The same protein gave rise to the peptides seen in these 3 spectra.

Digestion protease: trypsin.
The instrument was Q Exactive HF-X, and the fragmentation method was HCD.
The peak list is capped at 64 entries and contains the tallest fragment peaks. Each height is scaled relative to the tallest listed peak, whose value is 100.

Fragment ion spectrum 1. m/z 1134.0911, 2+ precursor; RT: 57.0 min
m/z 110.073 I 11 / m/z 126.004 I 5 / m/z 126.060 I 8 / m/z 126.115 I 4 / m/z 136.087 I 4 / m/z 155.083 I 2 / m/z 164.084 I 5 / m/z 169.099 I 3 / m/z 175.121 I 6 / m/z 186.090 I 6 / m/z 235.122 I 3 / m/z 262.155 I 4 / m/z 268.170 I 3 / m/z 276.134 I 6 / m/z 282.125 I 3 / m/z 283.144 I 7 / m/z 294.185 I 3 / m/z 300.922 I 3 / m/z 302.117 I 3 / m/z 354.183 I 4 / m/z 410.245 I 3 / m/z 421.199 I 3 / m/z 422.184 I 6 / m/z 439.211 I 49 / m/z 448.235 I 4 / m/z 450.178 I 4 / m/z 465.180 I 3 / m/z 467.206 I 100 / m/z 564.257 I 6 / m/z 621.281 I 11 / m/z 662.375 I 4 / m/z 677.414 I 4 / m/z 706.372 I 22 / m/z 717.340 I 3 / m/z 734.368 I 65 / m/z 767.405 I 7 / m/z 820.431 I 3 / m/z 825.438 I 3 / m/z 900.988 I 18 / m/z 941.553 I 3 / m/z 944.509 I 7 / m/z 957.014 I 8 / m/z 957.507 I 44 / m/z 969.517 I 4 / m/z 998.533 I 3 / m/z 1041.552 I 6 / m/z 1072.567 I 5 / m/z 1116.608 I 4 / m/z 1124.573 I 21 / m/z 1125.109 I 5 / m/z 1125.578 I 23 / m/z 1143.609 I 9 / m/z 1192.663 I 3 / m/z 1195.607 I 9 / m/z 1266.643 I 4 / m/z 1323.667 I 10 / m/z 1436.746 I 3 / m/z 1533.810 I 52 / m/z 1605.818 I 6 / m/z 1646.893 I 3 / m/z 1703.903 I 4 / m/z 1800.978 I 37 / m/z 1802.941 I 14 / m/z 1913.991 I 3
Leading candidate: ANSGHPGLPLGAAPMAYTLWSR
ID confidence: 99%
Other contenders: nothing close
Ions assigned:
467.206,b5
734.368,b8
1533.810,y14
439.211,a5
1800.978,y17
1125.578,prec-NH3(2+)
706.372,a8
1124.573,y9
900.988,y17(2+)
621.281,b7
110.073,H immonium
1323.667,y12
1143.609,b13
1195.607,y10
767.405,y14(2+)
944.509,b10
1041.552,y20(2+)
1605.818,b17
175.121,y1
564.257,b6
186.090,b2
1072.567,b12
662.375,y5
448.235,y3
1703.903,y16
262.155,y2
1266.643,y11
450.178,b5-NH3
969.517,y18(2+)
825.438,y6
1646.893,y15
268.170,internal PGL
169.099,internal AP
717.340,b8-NH3
410.245,internal PLGAA
235.122,internal HP
282.125,internal SGH
1436.746,y13
155.083,internal PG

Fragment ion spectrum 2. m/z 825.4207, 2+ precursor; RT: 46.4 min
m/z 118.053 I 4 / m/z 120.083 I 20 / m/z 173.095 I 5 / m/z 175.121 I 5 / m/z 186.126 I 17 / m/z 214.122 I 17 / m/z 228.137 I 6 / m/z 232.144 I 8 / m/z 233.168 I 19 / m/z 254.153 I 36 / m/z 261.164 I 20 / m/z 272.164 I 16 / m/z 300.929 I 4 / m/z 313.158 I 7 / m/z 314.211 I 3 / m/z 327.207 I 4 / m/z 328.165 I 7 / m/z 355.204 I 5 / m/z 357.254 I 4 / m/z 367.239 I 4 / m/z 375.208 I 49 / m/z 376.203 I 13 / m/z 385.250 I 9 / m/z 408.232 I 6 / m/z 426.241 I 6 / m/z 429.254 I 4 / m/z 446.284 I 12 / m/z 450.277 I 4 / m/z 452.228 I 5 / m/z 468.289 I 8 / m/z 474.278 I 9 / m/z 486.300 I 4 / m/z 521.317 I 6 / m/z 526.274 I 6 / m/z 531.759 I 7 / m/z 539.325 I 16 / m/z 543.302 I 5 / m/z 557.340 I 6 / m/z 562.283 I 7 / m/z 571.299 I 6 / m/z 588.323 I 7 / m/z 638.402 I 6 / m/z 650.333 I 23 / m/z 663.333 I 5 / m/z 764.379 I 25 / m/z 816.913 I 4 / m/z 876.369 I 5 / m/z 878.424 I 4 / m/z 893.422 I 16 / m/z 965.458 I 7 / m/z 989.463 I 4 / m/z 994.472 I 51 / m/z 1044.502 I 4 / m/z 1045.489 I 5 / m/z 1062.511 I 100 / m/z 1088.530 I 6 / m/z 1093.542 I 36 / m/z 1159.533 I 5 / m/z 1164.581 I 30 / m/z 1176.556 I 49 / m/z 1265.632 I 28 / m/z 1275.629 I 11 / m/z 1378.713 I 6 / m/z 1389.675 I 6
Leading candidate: FLNVNPSNTTWSNR
ID confidence: 99%
Other contenders: nothing close
Ions assigned:
1062.511,y9
1176.556,y10
375.208,b3
764.379,y6
261.164,b2
120.083,F immonium
233.168,a2
214.122,internal NV
186.126,internal NV-CO
376.203,y3
446.284,a4
1275.629,y11
474.278,b4
328.165,internal NVN
531.759,y9(2+)
588.323,b5
965.458,y8
562.283,y4
571.299,b5-NH3
228.137,internal LN
1389.675,y12
175.121,y1
1159.533,y10-NH3
1045.489,y9-NH3
663.333,y5
878.424,y7
327.207,internal LNV
1044.502,y9-H2O
Likely co-fragmented peptide: ATVLTAVTENPTGYGR (2+, m/z 825.44): b2 173.095, y2 232.144, b3 272.164, b4 385.250, b5 486.300, b6 557.340, y6 650.333, y8 893.422, y9 994.472, y10 1093.542, y11 1164.581, y12 1265.632, y13 1378.713

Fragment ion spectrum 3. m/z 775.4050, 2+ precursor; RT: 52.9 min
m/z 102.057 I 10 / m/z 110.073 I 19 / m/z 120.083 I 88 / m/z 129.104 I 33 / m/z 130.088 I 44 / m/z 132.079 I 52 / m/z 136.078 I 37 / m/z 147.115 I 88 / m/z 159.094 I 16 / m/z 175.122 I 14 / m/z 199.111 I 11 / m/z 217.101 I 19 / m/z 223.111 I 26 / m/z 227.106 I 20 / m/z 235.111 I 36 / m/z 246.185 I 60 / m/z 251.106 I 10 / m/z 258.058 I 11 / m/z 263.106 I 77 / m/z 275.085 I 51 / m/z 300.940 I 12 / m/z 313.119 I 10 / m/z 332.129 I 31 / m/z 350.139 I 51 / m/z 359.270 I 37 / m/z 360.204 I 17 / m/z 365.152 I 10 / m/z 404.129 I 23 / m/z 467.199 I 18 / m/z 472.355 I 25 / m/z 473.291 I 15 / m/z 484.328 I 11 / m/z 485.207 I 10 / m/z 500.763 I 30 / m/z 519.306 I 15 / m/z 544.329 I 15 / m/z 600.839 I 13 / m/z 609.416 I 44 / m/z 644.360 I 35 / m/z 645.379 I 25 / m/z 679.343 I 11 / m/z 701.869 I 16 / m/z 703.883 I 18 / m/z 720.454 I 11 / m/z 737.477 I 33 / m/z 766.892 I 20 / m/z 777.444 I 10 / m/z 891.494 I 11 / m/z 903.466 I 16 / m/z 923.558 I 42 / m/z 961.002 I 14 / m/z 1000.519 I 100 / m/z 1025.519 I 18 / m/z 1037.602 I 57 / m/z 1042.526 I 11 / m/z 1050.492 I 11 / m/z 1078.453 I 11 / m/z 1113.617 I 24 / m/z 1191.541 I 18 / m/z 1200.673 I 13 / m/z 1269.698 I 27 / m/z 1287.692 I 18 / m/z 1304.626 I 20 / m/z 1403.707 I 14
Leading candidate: FDSYNWQHLLVK
ID confidence: 99%
Other contenders: nothing close
Ions assigned:
147.115,y1
120.083,F immonium
263.106,b2
246.185,y2
1037.602,y8
350.139,b3
130.088,y1-NH3
609.416,y5
923.558,y7
136.078,Y immonium
359.270,y3
235.111,a2
644.360,y10(2+)
129.104,y1-H2O
737.477,y6
332.129,b3-H2O
1269.698,y10-H2O
223.111,internal SY-CO
472.355,y4
766.892,prec-NH3(2+)
1304.626,b10
110.073,H immonium
1191.541,b9
1287.692,y10
159.094,W immonium
701.869,y11(2+)
519.306,y8(2+)
1200.673,y9
600.839,y9(2+)
720.454,y6-NH3
1078.453,b8
251.106,internal SY
365.152,internal SYN

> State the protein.
Transketolase (tkt, A0A1D2K664, Brochothrix thermosphacta).

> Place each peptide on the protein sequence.
ANSGHPGLPLGAAPMAYTLWSR (24-45), FLNVNPSNTTWSNR (46-59), FDSYNWQHLLVK (207-218).

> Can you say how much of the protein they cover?
Coverage = 48/663 residues = 7%.